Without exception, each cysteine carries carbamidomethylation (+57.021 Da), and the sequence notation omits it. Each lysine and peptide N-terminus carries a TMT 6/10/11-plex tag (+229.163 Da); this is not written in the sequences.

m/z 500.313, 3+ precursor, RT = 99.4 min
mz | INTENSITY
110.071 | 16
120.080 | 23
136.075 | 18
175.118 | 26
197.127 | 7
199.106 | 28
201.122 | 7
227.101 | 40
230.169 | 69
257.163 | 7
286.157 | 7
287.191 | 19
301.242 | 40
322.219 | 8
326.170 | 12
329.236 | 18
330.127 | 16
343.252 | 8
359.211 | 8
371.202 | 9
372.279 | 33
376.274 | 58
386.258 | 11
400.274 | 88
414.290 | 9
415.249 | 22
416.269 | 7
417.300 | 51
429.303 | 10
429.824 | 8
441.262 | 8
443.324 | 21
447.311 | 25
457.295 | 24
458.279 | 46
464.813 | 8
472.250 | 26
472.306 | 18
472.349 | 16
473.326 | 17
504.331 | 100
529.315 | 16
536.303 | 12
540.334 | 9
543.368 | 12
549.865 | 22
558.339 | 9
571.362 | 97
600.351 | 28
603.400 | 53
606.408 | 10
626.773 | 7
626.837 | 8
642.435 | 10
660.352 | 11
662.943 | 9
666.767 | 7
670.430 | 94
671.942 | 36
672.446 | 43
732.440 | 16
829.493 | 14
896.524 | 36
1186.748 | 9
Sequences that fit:
1. EVLVPEVGAK	0.99
Theoretical neutral mass: 1497.9172 Da
Intensity explained: 44%
Bond coverage: 9 of 9
Protein match: Mannosyl-oligosaccharide glucosidase (MOGS, A0ABI7Y258)
Location: 212-221
Protein's organism: Felis catus
Order not fixed by the main ion series: none
Labelled peaks: [(230.169, "cleaved tag"), (326.170, "internal VPE"), (359.211, "b1"), (376.274, "y1"), (415.249, "y6++"), (429.303, "y2-H2O"), (447.311, "y2"), (458.279, "b2"), (504.331, "y3"), (543.368, "a3"), (571.362, "b3"), (603.400, "y4"), (642.435, "a4"), (670.430, "b4"), (732.440, "y5"), (829.493, "y6"), (896.524, "b6")]

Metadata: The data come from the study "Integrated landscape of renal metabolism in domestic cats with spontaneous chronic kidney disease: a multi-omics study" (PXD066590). Sample: Felis catus. Recorded for this sample: material: kidney cortex. Enzyme: trypsin. What were the spectra measured on? Orbitrap Fusion Lumos.